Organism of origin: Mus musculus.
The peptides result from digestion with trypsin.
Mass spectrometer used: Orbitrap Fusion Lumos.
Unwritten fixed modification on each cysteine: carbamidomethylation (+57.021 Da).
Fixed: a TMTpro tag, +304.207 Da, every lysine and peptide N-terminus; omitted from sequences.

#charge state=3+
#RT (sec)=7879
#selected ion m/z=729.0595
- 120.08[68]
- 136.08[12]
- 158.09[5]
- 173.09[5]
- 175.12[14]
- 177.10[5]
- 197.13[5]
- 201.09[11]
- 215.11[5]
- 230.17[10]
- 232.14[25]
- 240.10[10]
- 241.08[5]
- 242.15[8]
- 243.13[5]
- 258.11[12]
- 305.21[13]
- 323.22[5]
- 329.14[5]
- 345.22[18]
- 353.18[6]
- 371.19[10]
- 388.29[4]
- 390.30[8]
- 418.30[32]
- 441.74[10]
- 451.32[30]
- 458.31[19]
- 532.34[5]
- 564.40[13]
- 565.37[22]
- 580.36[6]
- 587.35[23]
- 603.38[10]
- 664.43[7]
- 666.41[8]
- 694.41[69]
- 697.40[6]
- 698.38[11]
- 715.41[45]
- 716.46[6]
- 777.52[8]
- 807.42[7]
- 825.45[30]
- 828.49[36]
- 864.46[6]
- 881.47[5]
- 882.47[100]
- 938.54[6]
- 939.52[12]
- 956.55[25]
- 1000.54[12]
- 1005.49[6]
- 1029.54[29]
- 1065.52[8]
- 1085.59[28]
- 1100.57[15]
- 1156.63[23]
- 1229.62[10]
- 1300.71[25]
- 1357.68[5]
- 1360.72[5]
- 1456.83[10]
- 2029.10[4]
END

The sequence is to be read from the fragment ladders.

The precursor has m/z 729.0595 and charge 3+, which gives a neutral mass of 2184.157 Da.

Here is the y series, read from the C-terminus and starting from water plus a proton (19.018):
y1 175.12: +156.10 = R
y2 232.14: +57.02 = G
y3 345.22: +113.08 = L/I
y4 458.31: +113.09 = L/I
y5 587.35: +129.04 = E
y6 715.41: +128.06 = Q
y7 828.49: +113.08 = L/I
y8 956.55: +128.06 = Q
y9 1085.59: +129.04 = E
y10 1156.63: +71.04 = A
y12 1360.72: +204.09 = possibly F + G
From the last y ion to the whole peptide (MH+): 824.44 = a stretch that the mass alone does not identify

b-ion ladder, read starting at the N-terminus, from a single proton (1.007):
b1 418.30: +417.29 = L/I with the terminal +304.21
b2 565.37: +147.07 = F
b3 694.41: +129.04 = E
b4 825.45: +131.04 = M
b5 882.47: +57.02 = G
b6 1029.54: +147.07 = F
b7 1100.57: +71.03 = A
b8 1229.62: +129.05 = E
b9 1357.68: +128.06 = Q

The spectrum matches LFEMGFAEQLQEIIGR, whose calculated mass is 2184.157 Da. Note that the steps do not separate L from I.

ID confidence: almost certain, 99%
Fragment ions:
| m/z | ion |
|---|---|
| 120.08 | imm(F) |
| 158.09 | y1-17 |
| 173.09 | internal AE-28 |
| 175.12 | y1 |
| 201.09 | internal AE |
| 215.11 | y2-17 |
| 232.14 | y2 |
| 240.10 | internal EQ-18 |
| 242.15 | internal QL |
| 243.13 | internal EI |
| 258.11 | internal EQ |
| 305.21 | tag ion |
| 329.14 | internal AEQ |
| 345.22 | y3 |
| 353.18 | internal EQL-18 |
| 371.19 | internal EQL |
| 390.30 | a1 |
| 418.30 | b1 |
| 458.31 | y4 |
| 565.37 | b2 |
| 587.35 | y5 |
| 666.41 | a3 |
| 694.41 | b3 |
| 697.40 | y6-18 |
| 698.38 | y6-17 |
| 715.41 | y6 |
| 825.45 | b4 |
| 828.49 | y7 |
| 864.46 | b5-18 |
| 882.47 | b5 |
| 938.54 | y8-18 |
| 939.52 | y8-17 |
| 956.55 | y8 |
| 1029.54 | b6 |
| 1085.59 | y9 |
| 1100.57 | b7 |
| 1156.63 | y10 |
| 1229.62 | b8 |
| 1357.68 | b9 |
| 1360.72 | y12 |